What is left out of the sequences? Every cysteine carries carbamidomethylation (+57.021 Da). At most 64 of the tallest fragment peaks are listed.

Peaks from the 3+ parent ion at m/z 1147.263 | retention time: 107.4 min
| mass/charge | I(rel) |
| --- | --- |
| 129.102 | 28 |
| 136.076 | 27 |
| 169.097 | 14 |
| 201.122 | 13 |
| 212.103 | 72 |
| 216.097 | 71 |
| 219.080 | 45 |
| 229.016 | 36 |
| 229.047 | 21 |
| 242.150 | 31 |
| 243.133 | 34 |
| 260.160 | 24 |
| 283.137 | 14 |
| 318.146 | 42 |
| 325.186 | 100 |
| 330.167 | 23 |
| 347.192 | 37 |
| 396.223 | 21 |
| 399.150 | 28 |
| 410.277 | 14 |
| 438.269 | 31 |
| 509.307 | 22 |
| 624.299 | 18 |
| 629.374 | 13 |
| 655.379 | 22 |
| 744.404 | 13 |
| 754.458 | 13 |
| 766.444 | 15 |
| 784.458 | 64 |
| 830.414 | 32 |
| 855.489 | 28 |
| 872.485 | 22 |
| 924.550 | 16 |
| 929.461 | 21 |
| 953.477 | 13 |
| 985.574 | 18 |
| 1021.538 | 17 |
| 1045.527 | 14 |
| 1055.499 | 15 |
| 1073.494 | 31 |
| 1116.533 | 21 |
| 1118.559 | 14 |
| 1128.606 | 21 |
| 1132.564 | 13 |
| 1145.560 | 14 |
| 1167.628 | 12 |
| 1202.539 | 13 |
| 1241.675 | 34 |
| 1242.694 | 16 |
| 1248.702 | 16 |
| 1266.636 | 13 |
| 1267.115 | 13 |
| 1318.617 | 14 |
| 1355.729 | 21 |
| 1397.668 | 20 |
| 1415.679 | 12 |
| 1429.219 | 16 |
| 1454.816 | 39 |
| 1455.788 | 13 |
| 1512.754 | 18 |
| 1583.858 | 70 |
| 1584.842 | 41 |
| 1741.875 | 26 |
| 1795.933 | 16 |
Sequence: SMVVQDGIVKALNVEPDGTGLTCSLAPNIISQL
How sure: fairly high, 90%
Also possible: none found
Modified residues: only the fixed ones
Molecular formula: C148H251N39O50S2
Bond coverage: 14 of 32
Organism: Homo sapiens
Precursor neutral mass: 3438.767 Da
Residues the ladder does not order: S1-M2, V4-I8, K10-A11, P16-D17, G18-L25, P27-I30, Q32-L33
Labelled peaks:
GTG internal: 216.097
b(2): 219.080
y(2)-H2O: 242.150
y(2)-NH3: 243.133
y(2): 260.160
APN internal: 283.137
b(3): 318.146
PNI internal: 325.186
y(3)-NH3: 330.167
y(3): 347.192
LAPN internal: 396.223
EPDG internal: 399.150
PNII internal: 438.269
y(7)-H2O: 766.444
y(7): 784.458
b(8): 830.414
y(8): 855.489
b(9): 929.461
b(11): 1128.606
b(12): 1241.675
b(13): 1355.729
b(14): 1454.816
b(15): 1583.858
y(17)-H2O: 1741.875
b(17): 1795.933

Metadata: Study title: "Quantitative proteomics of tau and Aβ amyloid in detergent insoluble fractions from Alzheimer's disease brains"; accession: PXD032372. The sample material stems from Homo sapiens. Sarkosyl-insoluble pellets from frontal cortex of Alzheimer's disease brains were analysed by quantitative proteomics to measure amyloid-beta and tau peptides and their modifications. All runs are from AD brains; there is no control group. Conditions of this sample: material: frontal cortex; clinical group: Alzheimer's disease. Proteolysis: Lys-N. The instrument was Orbitrap Eclipse, and the fragmentation method was HCD.